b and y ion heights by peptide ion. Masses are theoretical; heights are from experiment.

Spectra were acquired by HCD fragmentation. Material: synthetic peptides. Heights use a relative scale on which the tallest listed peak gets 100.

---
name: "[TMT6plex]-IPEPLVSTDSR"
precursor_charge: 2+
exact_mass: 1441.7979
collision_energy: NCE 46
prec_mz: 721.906
peak_mz: [175.119, 262.151, 343.254, 377.178, 440.307, 478.226, 565.258, 569.350, 664.326, 666.402, 777.410, 779.486, 874.463, 1100.558]
rel: [25, 100, 32, 3, 2, 2, 6, 17, 5, 1, 2, 3, 11, 5]
annotation: ["y1", "y2", "b1", "y3", "b2", "y4", "y5", "b3", "y6", "b4", "y7", "b5", "y8", "y10"]

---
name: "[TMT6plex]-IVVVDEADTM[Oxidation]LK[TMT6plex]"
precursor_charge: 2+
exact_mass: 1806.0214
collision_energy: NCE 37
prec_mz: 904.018
peak_mz: [343.254, 376.276, 442.323, 489.360, 541.391, 636.395, 640.460, 737.443, 755.486, 852.470, 884.529, 923.507, 955.566, 1052.550, 1070.593, 1167.576, 1171.641, 1266.645, 1365.713, 1464.782]
rel: [100, 48, 96, 24, 71, 3, 29, 9, 43, 3, 17, 3, 11, 4, 20, 3, 7, 3, 3, 3]
annotation: ["b1", "y1", "b2", "y2", "b3", "y3", "b4", "y4", "b5", "y5", "b6", "y6", "b7", "y7", "b8", "y8", "b9", "y9", "y10", "y11"]

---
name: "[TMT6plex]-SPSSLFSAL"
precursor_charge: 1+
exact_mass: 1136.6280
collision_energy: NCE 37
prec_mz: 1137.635
peak_mz: [203.139, 290.171, 317.202, 414.255, 437.239, 501.287, 588.319, 701.403, 821.440, 848.472, 935.504, 1006.541]
rel: [3, 2, 100, 2, 1, 30, 97, 56, 3, 32, 21, 6]
annotation: ["y2", "y3", "b1", "b2", "y4", "b3", "b4", "b5", "y8", "b6", "b7", "b8"]

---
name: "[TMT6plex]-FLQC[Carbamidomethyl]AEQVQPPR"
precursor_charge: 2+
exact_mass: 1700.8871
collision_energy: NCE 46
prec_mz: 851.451
peak_mz: [175.119, 272.172, 369.224, 377.239, 490.323, 497.283, 596.352, 618.381, 724.410, 778.412, 849.449, 853.453, 924.490, 978.492, 1084.520, 1106.550, 1212.579, 1325.663]
rel: [50, 15, 42, 100, 51, 8, 5, 46, 9, 26, 17, 2, 4, 19, 2, 7, 1, 1]
annotation: ["y1", "y2", "y3", "b1", "b2", "y4", "y5", "b3", "y6", "b4", "b5", "y7", "y8", "b6", "y9", "b7", "y10", "y11"]

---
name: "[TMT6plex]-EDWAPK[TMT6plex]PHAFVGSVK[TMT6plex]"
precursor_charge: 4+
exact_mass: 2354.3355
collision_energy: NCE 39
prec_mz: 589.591
peak_mz: [359.213, 376.276, 473.931, 475.344, 497.610, 546.633, 562.376, 579.656, 585.845, 593.337, 619.398, 641.863, 660.319, 710.393, 718.466, 731.356, 745.911, 813.001, 865.534, 936.572]
rel: [3, 29, 47, 10, 22, 8, 11, 2, 1, 100, 51, 3, 12, 9, 15, 15, 3, 1, 7, 3]
annotation: ["b1", "y1", "b8+++", "y2", "b9+++", "b10+++", "y3", "b11+++", "y9++", "b6++", "y4", "b7++", "b3", "b8++", "y5", "b4", "b9++", "y11++", "y6", "y7"]